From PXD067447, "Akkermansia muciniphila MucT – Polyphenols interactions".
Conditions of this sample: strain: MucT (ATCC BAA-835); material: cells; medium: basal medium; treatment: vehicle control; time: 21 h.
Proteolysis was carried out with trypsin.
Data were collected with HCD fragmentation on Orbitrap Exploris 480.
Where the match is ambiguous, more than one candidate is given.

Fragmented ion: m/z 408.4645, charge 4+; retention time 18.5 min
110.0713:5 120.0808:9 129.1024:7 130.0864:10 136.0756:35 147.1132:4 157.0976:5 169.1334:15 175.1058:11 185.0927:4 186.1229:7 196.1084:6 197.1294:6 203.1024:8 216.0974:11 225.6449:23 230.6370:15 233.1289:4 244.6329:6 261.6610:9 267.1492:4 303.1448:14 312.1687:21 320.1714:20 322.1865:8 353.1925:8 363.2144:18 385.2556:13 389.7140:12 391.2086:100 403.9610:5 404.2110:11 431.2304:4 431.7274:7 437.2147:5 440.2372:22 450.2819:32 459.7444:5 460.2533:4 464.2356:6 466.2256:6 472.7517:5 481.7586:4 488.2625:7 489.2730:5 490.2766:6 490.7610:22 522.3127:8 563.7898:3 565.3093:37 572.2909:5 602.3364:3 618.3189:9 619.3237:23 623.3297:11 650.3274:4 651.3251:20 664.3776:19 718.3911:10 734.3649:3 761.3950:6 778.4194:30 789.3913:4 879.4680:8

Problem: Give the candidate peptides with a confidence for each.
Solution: YRAPYTTNVDFRK (99%)

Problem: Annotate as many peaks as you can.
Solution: 120.08 = immonium F, 129.10 = y1-H2O, 130.09 = y1-NH3, 136.08 = immonium Y, 147.11 = y1, 175.11 = internal TT-CO, 185.09 = internal TT-H2O, 196.11 = b3++, 203.10 = internal TT, 216.10 = internal TN, 225.64 = y3++, 244.63 = b4++, 303.14 = b2-NH3, 320.17 = b2, 363.21 = a3, 389.71 = y6++, 391.21 = b3, 403.96 = precursor-H2O++++, 404.21 = precursor-NH3++++, 431.23 = y7-H2O++, 431.73 = y7-NH3++, 440.24 = y7++, 450.28 = y3, 481.76 = y8-H2O++, 488.26 = b4, 490.76 = y8++, 565.31 = y4, 572.29 = y9++, 623.33 = a5, 651.33 = b5, 664.38 = y5, 734.36 = b6-H2O, 761.40 = y6-NH3, 778.42 = y6, 879.47 = y7